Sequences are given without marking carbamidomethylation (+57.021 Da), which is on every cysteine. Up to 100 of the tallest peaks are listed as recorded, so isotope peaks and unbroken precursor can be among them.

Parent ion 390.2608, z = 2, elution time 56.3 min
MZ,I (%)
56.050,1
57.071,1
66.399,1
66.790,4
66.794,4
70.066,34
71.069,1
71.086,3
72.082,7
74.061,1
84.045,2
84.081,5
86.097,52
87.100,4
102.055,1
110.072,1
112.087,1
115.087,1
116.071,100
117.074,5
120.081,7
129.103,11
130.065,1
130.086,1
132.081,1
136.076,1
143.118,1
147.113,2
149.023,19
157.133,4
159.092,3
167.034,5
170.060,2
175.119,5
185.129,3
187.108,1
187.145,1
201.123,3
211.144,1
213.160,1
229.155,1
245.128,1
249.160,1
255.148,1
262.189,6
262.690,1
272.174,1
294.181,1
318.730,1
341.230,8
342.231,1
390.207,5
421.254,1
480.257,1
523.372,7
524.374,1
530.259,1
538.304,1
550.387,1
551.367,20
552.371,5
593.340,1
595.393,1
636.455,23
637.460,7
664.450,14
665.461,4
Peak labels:
mz,ion
116.07,y1 +P
229.16,y2 +L
595.39,y5 +RPL
185.13,b2 +AL
341.23,b3 +R
551.37,b5 +PL
664.45,b6 +L
211.14,y2-H2O
421.25,b4-NH3
157.13,a2
523.37,a5
636.46,a6
70.07,imm P
86.10,imm L/I
112.09,imm R-NH3
71.07,imm P iso1
87.10,imm L/I iso1
117.07,y1 iso1
342.23,b3 iso1
524.37,a5 iso1
552.37,b5 iso1
637.46,a6 iso1
Possible identities:
- ALRPLLP	0.30
- AIRPLLP	0.30
- ALRPLIP	0.30
Leucine and isoleucine cannot be told apart here.
Observed mass: 778.507 Da

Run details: Species sampled: Myxococcus xanthus DK 1622. Proteins were proteolysed with trypsin. Analysis was carried out on Q Exactive.